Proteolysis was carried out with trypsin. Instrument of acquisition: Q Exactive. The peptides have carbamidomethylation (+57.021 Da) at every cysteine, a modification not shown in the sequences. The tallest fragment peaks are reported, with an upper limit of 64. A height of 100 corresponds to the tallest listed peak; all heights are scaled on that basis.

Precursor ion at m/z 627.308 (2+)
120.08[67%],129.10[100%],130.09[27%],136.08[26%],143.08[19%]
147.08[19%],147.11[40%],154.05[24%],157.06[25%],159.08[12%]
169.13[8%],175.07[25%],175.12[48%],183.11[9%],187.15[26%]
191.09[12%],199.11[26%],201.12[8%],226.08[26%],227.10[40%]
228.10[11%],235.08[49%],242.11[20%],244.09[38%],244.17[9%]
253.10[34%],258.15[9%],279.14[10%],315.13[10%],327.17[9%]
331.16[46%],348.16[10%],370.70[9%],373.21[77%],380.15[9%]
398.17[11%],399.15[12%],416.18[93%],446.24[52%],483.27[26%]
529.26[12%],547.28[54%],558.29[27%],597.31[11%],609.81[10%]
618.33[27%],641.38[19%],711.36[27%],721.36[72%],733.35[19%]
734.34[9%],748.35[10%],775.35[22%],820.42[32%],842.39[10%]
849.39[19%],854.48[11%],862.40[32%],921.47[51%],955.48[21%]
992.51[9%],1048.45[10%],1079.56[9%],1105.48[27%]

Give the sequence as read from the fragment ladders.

Precursor: m/z 627.308; charge: 2+; neutral mass: 1252.601 Da.

y ions: C-terminus first, starting mass water plus a proton (19.018):
y1 147.11: +128.09 = K
y3 373.21: +226.10 = a gap that fits E + P (order open)
y5 558.29: +185.08 = a gap that fits A + N, or G + Q (order open)
y6 721.36: +163.07 = Y
y7 820.42: +99.06 = V
y8 921.47: +101.05 = T
y9 992.51: +71.04 = A
Remainder from the last y ion to MH+: 261.10 = a gap that fits F + N (order open)

Partial sequence: {261.10}ATVY{185.08}{226.10}K.

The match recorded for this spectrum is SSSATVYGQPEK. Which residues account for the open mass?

Gap 261.10 -> SSS (261.096)
Gap 185.08 -> GQ (185.080)
Gap 226.10 -> PE (226.095)
Whole peptide: calculated 1252.594 Da, measured 1252.601.

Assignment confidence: very high
Annotated peaks: 147.11 y1, 373.21 y3, 558.29 y5, 721.36 y6, 820.42 y7, 921.47 y8, 992.51 y9, 175.07 b2, 129.10 y1-H2O, 130.09 y1-NH3, 258.15 y2-H2O, 157.06 b2-H2O, 244.09 b3-H2O, 315.13 b4-H2O, 416.18 b5-H2O, 147.08 a2, 136.08 Y immonium